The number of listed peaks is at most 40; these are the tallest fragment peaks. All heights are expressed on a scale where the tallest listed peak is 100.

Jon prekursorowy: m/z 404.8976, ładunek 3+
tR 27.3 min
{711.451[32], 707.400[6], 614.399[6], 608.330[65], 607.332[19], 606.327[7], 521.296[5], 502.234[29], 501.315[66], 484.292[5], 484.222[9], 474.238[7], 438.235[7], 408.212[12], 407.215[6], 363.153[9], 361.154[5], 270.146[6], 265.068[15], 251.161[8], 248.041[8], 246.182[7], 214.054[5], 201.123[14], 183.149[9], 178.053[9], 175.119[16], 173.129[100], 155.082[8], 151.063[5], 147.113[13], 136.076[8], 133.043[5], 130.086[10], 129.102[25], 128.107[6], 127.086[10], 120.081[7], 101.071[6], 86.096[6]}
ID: TM(+15.99)GPVPLPTKR - 0.90
Precursor mass error: +1.1 ppm
Explained intensity: 32%
Backbone bonds with an ion: 4 of 10
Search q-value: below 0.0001
Source protein: Ribosomal 40S subunit protein S10A (KIW84_054756, A0A9D4WV44)
Observed mass: 1211.671 Da
Order taken from the database: T1-V5, P8-K10
Peak identities: y1 = 175.119, y4 = 501.315, y4²⁺ = 251.161, y5 = 614.399, y6 = 711.451, b5 = 502.234, y4-NH3 = 484.292, b5-CH4SO = 438.235, b5-H2O = 484.222, a5 = 474.238, imm L/I = 86.096

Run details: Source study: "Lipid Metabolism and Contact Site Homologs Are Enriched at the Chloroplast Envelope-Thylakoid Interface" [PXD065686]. The sample material stems from Lathyrus oleraceus. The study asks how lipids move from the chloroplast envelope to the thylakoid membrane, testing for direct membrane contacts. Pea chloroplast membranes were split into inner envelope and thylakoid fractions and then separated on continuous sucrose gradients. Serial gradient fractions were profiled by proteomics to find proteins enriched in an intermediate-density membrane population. Proteolysis was carried out with trypsin. Source instrument: Orbitrap Eclipse.